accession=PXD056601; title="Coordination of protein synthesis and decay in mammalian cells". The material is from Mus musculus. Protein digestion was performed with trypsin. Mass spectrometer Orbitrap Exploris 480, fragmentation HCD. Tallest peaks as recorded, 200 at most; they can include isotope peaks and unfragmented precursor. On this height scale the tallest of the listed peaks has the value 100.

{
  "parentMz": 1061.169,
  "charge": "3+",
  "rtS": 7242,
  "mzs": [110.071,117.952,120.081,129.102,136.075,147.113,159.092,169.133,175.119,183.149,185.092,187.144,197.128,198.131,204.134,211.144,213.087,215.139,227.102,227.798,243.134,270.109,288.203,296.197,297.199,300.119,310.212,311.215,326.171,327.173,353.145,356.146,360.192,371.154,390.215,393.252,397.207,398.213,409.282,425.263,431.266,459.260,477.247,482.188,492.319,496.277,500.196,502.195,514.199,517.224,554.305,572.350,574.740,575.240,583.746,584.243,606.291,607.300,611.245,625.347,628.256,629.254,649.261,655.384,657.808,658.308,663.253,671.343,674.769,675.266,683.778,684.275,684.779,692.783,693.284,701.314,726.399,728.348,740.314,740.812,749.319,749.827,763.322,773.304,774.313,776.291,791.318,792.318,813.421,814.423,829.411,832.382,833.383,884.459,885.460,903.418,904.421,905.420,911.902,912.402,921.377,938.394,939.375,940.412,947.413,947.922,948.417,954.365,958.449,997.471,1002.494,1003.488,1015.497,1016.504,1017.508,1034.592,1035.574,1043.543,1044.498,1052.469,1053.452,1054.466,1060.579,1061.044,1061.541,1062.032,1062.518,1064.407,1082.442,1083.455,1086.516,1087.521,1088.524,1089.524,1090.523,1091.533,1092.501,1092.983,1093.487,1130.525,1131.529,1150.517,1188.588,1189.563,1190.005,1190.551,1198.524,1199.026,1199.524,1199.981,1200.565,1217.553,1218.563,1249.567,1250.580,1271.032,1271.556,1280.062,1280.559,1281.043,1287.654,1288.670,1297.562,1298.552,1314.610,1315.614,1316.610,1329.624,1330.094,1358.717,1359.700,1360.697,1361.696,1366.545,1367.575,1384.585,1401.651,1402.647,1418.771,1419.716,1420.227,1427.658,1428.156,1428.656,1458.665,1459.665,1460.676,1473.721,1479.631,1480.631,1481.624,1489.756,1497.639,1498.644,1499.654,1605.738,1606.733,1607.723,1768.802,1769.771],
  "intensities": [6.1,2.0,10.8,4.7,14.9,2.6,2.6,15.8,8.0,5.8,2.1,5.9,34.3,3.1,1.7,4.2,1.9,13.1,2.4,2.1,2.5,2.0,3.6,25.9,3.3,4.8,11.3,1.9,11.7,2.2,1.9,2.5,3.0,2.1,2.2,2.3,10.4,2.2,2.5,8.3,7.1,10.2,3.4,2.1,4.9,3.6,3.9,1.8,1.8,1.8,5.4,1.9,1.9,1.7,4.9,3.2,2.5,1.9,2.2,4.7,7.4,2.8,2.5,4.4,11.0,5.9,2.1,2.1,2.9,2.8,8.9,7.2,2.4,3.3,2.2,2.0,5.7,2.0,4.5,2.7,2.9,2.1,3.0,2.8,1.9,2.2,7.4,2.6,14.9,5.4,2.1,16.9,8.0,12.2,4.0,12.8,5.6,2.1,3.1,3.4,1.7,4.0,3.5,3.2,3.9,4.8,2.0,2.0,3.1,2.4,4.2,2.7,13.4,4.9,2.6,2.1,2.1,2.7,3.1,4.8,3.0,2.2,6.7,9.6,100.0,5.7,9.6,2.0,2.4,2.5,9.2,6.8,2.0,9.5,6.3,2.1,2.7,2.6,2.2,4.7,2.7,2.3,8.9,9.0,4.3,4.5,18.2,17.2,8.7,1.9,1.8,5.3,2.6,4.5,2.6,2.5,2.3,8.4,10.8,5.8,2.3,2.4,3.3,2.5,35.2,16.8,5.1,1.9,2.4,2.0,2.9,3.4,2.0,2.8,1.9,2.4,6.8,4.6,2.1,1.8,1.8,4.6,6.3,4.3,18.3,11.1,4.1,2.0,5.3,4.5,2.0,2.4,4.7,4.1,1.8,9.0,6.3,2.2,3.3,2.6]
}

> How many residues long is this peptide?
A total of 29 residues.

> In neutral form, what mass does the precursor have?
3180.485 Da = 3 × (m/z − 1.00728).

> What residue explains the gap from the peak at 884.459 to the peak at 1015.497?
The two peaks differ by 131.038; this matches methionine (M), residue mass 131.040.

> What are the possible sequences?
LTIPVVYPDGTEQYFGSPSDMASTAEHIR
Certainty: 0.90

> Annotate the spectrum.
110.071 = Imm-H | 120.081 = Imm-F | 136.075 = Imm-Y | 175.119 = y1 | 183.149 = int IP-CO | 185.092 = int SP | 187.144 = a2 | 197.128 = b2-H2O | 198.131 = b2-H2O iso1 | 211.144 = int IP | 213.087 = int PD | 215.139 = b2 | 270.109 = int PDG | 288.203 = y2 | 296.197 = int PVV | 297.199 = int PVV iso1 | 300.119 = int PSD | 310.212 = b3-H2O | 311.215 = b3-H2O iso1 | 360.192 = int VYP | 371.154 = int PDGT | 409.282 = int IPVV | 425.263 = y3 | 459.260 = int PVVY | 500.196 = int PDGTE | 502.195 = int PSDMA | 554.305 = y4 | 625.347 = y5 | 628.256 = int PDGTEQ | 657.808 = y12++ | 658.308 = y12++ iso1 | 671.343 = int PVVYPD | 726.399 = y6 | 813.421 = y7 | 814.423 = y7 iso1 | 884.459 = y8 | 885.460 = y8 iso1 | 940.412 = y17-NH3++ | 1015.497 = y9 | 1016.504 = y9 iso1 | 1017.508 = y9 iso2 | 1092.501 = y20++ | 1130.525 = y10 | 1131.529 = y10 iso1 | 1190.005 = y22-NH3++ | 1198.524 = y22++ | 1199.026 = y22++ iso1 | 1199.524 = y22++ iso2 | 1217.553 = y11 | 1218.563 = y11 iso1 | 1271.556 = y23-NH3++ | 1280.062 = y23++ | 1280.559 = y23++ iso1 | 1314.610 = y12 | 1315.614 = y12 iso1 | 1316.610 = y12 iso2 | 1401.651 = y13 | 1402.647 = y13 iso1 | 1427.658 = y26++ | 1428.156 = y26++ iso1 | 1428.656 = y26++ iso2 | 1458.665 = y14 | 1459.665 = y14 iso1 | 1460.676 = y14 iso2 | 1605.738 = y15 | 1606.733 = y15 iso1 | 1607.723 = y15 iso2 | 1768.802 = y16